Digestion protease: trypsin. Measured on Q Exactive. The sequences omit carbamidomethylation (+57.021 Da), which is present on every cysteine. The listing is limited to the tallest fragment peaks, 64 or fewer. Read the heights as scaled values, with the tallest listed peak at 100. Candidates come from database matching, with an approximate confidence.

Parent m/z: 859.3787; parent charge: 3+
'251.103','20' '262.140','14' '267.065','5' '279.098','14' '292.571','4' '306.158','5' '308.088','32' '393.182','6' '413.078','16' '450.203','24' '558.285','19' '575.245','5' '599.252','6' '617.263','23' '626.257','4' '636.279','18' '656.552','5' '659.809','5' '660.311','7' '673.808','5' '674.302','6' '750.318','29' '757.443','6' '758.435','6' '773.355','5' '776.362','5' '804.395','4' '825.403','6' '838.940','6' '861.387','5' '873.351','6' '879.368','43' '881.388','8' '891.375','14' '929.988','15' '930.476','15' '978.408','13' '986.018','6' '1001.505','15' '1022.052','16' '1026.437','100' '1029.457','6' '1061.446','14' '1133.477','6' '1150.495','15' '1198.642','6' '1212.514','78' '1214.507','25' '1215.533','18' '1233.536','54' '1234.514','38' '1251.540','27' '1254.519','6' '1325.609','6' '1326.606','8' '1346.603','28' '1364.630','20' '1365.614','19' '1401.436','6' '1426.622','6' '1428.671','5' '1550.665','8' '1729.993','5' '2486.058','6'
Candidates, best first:
1. DYMSGHSLSTATLWFENWGMDK	confident
Mods: none
Elemental formula: C115H162N28O36S2
Calculated monoisotopic mass: 2575.1148 Da
Backbone bonds with an ion: 14 of 21
From protein: Hemelipoglycoprotein, putative (IscW_ISCW021709, B7Q406)
Precursor neutral mass: 2575.114 Da
Residues whose order the peaks leave open: D1-Y2, M3-L8, T10-A11
Peak labels: a2 (251.103), y2 (262.140), b2 (279.098), y3 (393.182), y4 (450.203), b12-H2O^2 (617.263), b12^2 (626.257), y5 (636.279), b13-H2O^2 (673.808), y6 (750.318), b8-H2O (873.351), y7 (879.368), b8 (891.375), b9 (978.408), y8 (1026.437), b10-H2O (1061.446), b11 (1150.495), y9 (1212.514), b21^2 (1215.533), b12-H2O (1233.536), b12 (1251.540), y10 (1325.609), y10 isotope (1326.606), b13-H2O (1346.603), b13 (1364.630), y11 (1426.622), b14 (1550.665)